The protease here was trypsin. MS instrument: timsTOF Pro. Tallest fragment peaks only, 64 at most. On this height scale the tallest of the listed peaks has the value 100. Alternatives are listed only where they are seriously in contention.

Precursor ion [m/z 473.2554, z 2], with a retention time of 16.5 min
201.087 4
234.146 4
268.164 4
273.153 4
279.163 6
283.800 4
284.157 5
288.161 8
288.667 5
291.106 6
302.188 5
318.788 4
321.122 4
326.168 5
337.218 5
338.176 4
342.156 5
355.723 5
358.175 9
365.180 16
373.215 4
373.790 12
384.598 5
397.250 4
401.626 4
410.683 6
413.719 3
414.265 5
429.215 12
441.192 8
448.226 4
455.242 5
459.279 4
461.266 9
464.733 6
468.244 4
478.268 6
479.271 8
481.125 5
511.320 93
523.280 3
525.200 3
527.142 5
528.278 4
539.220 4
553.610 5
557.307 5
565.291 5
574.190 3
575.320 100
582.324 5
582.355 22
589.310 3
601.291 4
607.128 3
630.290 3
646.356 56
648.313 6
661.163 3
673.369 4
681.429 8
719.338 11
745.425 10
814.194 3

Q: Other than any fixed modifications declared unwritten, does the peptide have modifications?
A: Yes, record oxidation on M7.

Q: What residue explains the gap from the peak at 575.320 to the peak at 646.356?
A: They sit 71.036 apart, and that matches alanine (A) (residue mass 71.037).

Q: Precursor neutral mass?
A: It comes to 944.496 Da, via (m/z − 1.00728) × 2.

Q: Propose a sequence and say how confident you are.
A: EAVAPIM(ox)AK
Estimated confidence: very high, 99%

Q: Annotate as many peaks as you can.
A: b2 at 201.087 | int. VAP at 268.164 | y5++ at 288.161 | int. PIM(ox) at 358.175 | y3 at 365.180 | y7++ at 373.215 | int. APIM(ox) at 429.215 | b5 at 468.244 | y4 at 478.268 | y5-CH4SO at 511.320 | y5 at 575.320 | y6-CH4SO at 582.355 | y6 at 646.356 | y7-CH4SO at 681.429 | y7 at 745.425

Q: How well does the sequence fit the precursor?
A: Computed m/z 473.2573, giving -4.1 ppm error.

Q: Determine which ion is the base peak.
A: m/z 575.320 is assigned as y5, that is, the last 5 residues (PIMAK), charge 1+.

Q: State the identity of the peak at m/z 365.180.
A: Ion: y3. m/z: 365.180. Corresponds to the last 3 residues (MAK), charge 1+.

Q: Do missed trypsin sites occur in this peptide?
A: No missed cleavages.